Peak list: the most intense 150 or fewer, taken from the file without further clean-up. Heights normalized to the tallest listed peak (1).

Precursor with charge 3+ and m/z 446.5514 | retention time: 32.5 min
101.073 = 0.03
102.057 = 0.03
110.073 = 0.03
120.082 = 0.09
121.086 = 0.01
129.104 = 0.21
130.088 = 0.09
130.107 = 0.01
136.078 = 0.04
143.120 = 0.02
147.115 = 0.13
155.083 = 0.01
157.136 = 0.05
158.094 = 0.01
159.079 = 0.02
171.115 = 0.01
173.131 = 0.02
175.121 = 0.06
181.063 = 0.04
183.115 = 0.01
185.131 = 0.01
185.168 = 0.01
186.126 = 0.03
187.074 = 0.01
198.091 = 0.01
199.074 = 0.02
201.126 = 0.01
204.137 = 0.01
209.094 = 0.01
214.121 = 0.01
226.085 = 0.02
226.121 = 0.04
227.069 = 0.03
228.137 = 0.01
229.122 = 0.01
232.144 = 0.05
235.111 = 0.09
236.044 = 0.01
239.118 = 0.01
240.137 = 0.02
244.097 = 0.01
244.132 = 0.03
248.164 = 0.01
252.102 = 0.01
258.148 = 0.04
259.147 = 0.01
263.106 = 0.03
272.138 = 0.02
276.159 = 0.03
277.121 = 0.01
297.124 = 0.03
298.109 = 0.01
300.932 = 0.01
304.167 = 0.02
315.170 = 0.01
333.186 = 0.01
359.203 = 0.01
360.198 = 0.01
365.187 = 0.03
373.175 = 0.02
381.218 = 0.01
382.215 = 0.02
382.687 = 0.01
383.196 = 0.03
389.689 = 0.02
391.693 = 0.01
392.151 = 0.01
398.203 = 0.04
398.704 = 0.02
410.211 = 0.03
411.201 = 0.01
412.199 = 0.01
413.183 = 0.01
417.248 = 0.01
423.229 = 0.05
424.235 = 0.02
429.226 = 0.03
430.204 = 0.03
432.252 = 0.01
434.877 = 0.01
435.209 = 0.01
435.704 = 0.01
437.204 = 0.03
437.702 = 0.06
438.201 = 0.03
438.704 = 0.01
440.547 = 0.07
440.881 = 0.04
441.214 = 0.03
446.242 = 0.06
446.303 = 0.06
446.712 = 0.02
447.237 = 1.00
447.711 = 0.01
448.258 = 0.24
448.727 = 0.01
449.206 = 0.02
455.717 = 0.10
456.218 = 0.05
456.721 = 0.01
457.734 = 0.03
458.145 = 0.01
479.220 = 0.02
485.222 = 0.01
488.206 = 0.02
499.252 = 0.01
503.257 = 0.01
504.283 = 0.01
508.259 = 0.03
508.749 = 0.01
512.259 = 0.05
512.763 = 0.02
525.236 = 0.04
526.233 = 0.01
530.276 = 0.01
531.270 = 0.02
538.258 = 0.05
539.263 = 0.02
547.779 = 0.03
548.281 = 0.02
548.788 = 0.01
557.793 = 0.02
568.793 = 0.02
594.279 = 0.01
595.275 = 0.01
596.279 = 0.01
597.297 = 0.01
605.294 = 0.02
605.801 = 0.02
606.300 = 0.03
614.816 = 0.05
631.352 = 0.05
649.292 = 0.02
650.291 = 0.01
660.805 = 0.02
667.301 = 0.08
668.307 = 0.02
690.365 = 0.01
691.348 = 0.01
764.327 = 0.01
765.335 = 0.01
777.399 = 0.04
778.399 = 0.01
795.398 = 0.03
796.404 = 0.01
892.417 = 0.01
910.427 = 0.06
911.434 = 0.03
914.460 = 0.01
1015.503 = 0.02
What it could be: {"QDAIDKEDFEK": 0.99}
PTMs: none; Calculated monoisotopic mass: 1336.6147 Da; Mass error: +13.2 ppm; Explained intensity: 36%; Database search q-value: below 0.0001
Ion assignments:
- 129.104: y1-H2O
- 147.115: y1
- 455.717: y7²⁺
- 130.088: y1-NH3
- 120.082: immonium F
- 667.301: y5
- 440.547: p-H2O³⁺
- 910.427: y7
- 456.218: y7²⁺ M+1
- 538.258: y4
- 512.259: y8²⁺
- 423.229: y3
- 525.236: b5-H2O
- 440.881: p-H2O³⁺ M+1
- 398.203: y6²⁺
- 258.148: y2-H2O
- 297.124: b3-H2O
- 102.057: immonium E
- 101.073: a1
- 441.214: p-H2O³⁺ M+2
- 547.779: y9²⁺
- 276.159: y2
- 227.069: b2-NH3
- 795.398: y6
- 410.211: b4-H2O
- 911.434: y7 M+1
- 512.763: y8²⁺ M+1
- 649.292: y5-H2O
- 548.281: y9²⁺ M+1
- 668.307: y5 M+1
- 389.689: y6-NH3²⁺
- 488.206: internal-DKED
- 605.801: y10²⁺ M+1
- 398.704: y6²⁺ M+1
- 605.294: y10²⁺
- 539.263: y4 M+1
- 226.085: b2-H2O
- 449.206: b8-H2O²⁺
- 373.175: internal-DKE
- 424.235: y3 M+1
- 503.257: y8-H2O²⁺
- 391.693: b7-H2O²⁺
- 298.109: b3-NH3
- 121.086: immonium F M+1
- 456.721: y7²⁺ M+2
- 130.107: y1-H2O M+1
- 796.404: y6 M+1
- 650.291: y5-H2O M+1
- 392.151: internal-EDF
- 244.097: b2
- 892.417: y7-H2O

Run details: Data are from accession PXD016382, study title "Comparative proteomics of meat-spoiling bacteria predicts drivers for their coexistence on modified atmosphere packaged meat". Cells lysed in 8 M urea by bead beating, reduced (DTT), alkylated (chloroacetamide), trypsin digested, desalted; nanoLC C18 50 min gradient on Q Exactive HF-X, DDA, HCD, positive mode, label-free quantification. The sample: material: bacterial cells; medium: meat simulation medium; time: exponential growth phase. The protease used was trypsin. Instrument = Q Exactive HF-X; fragmentation = HCD.